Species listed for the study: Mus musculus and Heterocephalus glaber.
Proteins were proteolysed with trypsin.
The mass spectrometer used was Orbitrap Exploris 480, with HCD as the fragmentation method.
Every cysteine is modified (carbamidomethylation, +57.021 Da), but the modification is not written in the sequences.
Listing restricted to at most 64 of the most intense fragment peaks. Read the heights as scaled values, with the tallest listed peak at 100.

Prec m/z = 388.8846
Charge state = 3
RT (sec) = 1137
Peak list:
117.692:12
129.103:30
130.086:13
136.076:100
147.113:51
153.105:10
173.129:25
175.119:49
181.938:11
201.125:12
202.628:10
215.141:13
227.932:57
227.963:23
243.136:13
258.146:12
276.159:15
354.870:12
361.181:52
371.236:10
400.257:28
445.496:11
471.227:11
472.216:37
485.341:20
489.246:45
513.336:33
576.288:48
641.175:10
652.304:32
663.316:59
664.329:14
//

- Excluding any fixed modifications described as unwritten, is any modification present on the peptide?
  No modification to report.

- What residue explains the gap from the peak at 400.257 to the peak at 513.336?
  Here the gap is 113.079, a match for leucine or isoleucine (L/I) with its residue mass of 113.084.

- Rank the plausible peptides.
  KATVLYQGER (confidence 0.99)

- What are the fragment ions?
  {"imm. Y": 136.076, "int. TV-28": 173.129, "y1": 175.119, "int. TV": 201.125, "y3": 361.181, "b4": 400.257, "y4-18": 471.227, "y4-17": 472.216, "a5": 485.341, "y4": 489.246, "b5": 513.336, "y5": 652.304}

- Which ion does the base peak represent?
  mz=136.076; ion=imm. Y; description=the immonium ion of tyrosine